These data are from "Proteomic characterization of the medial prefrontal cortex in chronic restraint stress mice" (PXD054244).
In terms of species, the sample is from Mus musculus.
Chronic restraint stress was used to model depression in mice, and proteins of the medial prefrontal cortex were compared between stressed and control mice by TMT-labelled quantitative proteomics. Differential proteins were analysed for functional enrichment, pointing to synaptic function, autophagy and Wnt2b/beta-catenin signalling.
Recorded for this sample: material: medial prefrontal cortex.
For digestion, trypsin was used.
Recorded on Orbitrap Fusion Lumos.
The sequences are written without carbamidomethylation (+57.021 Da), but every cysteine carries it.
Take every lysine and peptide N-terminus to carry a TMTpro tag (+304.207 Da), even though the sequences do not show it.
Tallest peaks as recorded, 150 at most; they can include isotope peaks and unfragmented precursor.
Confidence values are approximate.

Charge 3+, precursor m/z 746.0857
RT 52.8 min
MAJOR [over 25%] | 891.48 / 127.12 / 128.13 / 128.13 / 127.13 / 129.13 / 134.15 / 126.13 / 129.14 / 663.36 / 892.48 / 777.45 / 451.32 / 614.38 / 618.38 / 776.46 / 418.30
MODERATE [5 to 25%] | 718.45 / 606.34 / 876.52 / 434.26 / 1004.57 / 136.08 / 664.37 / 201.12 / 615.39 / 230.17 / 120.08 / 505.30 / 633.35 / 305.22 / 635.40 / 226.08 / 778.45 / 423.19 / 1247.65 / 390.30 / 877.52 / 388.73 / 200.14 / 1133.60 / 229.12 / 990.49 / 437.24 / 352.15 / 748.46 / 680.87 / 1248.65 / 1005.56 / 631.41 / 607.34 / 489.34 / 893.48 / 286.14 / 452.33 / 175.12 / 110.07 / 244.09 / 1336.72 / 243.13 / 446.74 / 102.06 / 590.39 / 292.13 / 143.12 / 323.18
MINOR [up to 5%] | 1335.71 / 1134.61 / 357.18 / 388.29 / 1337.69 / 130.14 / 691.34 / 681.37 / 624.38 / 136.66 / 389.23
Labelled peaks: [(451.32, "y1"), (614.38, "y2"), (777.45, "y3"), (876.52, "y4"), (434.26, "b1"), (505.30, "b2"), (606.34, "b3"), (663.36, "b4"), (776.46, "b5"), (891.48, "b6"), (1004.57, "b7"), (1133.60, "b8"), (1247.65, "b9"), (748.46, "a5"), (201.12, "int. ID-CO"), (226.08, "int. EN-H2O"), (229.12, "int. ID"), (243.13, "int. LE"), (244.09, "int. EN"), (286.14, "int. GID"), (357.18, "int. LEN"), (102.06, "imm. E"), (136.08, "imm. Y"), (305.22, "tag ion"), (126.13, "reporter"), (127.12, "reporter"), (127.13, "reporter"), (128.13, "reporter"), (128.13, "reporter"), (129.13, "reporter"), (129.14, "reporter"), (130.14, "reporter"), (134.15, "reporter"), (452.33, "y1 isotope"), (607.34, "b3 isotope"), (615.39, "y2 isotope"), (664.37, "b4 isotope"), (778.45, "y3 isotope"), (877.52, "y4 isotope"), (892.48, "b6 isotope"), (893.48, "b6 2nd isotope"), (1134.61, "b8 isotope"), (1248.65, "b9 isotope")]
Candidates, best first:
1. EATGIDLENIVYYK, probability 99%
Molecular formula: C90[13C]14H164N18[15N]4O31 | Bonds covered: 13 of 13 | Order taken from the database: none